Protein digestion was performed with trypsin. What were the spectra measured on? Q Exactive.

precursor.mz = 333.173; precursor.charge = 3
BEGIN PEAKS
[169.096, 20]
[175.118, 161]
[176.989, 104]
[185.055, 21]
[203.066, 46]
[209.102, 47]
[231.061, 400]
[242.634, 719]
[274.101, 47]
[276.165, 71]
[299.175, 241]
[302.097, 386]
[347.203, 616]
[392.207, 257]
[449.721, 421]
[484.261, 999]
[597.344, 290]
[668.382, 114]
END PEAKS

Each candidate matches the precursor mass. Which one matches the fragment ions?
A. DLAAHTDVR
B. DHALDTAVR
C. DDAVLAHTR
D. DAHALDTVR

C = DDAVLAHTR. The b and y ions that match come to 1 for A, 1 for B, 8 for C and 1 for D.

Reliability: very likely
Ions assigned: 175.12 y1, 276.17 y2, 484.26 y4, 242.63 y4^2+, 597.34 y5, 299.18 y5^2+, 231.06 b2, 302.10 b3, 203.07 a2, 274.10 a3, 209.10 internal AH